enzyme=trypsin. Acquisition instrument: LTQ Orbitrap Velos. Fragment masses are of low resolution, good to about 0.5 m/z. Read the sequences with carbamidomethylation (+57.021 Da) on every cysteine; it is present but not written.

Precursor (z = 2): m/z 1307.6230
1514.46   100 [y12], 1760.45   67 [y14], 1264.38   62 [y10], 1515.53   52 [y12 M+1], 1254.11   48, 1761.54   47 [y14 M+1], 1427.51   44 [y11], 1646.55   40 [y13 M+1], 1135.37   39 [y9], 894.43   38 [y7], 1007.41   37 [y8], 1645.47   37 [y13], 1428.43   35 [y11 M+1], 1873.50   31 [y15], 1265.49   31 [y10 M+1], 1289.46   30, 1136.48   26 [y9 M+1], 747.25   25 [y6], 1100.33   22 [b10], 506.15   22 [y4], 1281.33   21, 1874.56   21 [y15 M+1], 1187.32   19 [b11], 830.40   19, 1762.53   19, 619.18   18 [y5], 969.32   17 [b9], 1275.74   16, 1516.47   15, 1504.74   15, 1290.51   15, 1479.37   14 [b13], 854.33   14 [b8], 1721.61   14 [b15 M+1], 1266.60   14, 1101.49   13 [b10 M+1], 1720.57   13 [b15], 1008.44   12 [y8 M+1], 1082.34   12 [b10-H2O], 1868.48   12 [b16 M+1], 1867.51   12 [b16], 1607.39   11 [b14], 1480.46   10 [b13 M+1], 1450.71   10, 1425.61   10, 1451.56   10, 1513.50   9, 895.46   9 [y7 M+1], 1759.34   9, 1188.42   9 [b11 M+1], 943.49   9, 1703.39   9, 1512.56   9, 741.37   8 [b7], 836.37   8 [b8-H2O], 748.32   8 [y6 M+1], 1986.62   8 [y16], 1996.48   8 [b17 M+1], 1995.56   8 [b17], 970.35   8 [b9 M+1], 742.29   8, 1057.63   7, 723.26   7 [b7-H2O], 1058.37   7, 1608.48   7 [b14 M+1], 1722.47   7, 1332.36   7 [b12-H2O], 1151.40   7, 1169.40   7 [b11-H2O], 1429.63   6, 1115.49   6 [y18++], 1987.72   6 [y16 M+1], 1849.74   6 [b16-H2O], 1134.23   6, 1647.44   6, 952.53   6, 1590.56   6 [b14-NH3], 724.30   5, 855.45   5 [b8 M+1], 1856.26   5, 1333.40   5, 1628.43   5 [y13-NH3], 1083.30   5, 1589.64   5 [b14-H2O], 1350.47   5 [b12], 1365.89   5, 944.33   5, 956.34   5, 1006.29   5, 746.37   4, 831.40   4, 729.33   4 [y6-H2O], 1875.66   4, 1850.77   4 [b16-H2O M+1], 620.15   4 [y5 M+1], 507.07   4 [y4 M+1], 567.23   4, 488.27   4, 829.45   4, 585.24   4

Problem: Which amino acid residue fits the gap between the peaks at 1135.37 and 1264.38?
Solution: That is a gap of 129.01, so it matches glutamate (E) (residue mass 129.04).

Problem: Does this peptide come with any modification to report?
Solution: Yes, it is modified: oxidation on M16 and a heavy SILAC label on R22.

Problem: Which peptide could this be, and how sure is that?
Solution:
1) GVDLDQLLDMSYEQLM[+15.9949]QLYSAR[+10.0083] (99%)